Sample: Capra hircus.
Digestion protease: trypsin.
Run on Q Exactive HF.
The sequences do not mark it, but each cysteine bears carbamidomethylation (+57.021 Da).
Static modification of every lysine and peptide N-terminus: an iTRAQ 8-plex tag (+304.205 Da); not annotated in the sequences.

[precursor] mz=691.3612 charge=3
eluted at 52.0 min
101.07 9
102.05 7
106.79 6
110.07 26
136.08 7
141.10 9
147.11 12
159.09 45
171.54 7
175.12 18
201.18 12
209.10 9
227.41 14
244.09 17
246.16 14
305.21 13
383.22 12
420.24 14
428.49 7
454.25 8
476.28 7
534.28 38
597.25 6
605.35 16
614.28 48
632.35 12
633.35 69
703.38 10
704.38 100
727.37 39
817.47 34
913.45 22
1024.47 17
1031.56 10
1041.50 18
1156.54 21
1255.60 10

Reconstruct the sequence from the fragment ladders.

Precursor at m/z 691.3612 and 3+, hence neutral mass 2071.062 Da.

The y ladder begins at 19.018 (water plus a proton) and is read from the C-terminus:
y1 175.12: +156.10 = R
y2 246.16: +71.04 = A
y3 383.22: +137.06 = H
y4 454.25: +71.03 = A
y5 614.28: +160.03 = C(+57.02)
y6 727.37: +113.09 = L/I
y7 913.45: +186.08 = W
y8 1041.50: +128.05 = Q
y9 1156.54: +115.04 = D
y10 1255.60: +99.06 = V
What remains between the final y ion and the whole peptide (MH+)? 816.47 = an unresolved gap

b series from the N-terminal end, starting value H+ (1.007):
b1 420.24: +419.23 = D with the terminal +304.21
b(n) 534.28: +114.04 = a mass that would fit N, or G + G
b(n) 633.35: +99.07 = V
b(n) 704.38: +71.03 = A
b(n) 817.47: +113.09 = L/I
b(n) 1031.56: +214.09 = a gap consistent with D + V

Result: D<114.04>VALVDQWLCAHAR, incomplete where a mass is shown. Read L as L or I.

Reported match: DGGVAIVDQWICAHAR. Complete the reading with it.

114.04 Da is GG, whose residues add up to 114.043.
The whole peptide comes to 2071.058 Da, against 2071.062 measured.

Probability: 99%
Fragment assignments: {"101.07": "Q immonium", "110.07": "H immonium", "159.09": "W immonium", "175.12": "y1", "209.10": "AH internal", "244.09": "DQ internal", "246.16": "y2", "383.22": "y3", "420.24": "b1", "454.25": "y4", "534.28": "b3", "597.25": "y5-NH3", "605.35": "a4", "614.28": "y5", "633.35": "b4", "704.38": "b5", "727.37": "y6", "817.47": "b6", "913.45": "y7", "1024.47": "y8-NH3", "1031.56": "b8", "1041.50": "y8", "1156.54": "y9", "1255.60": "y10"}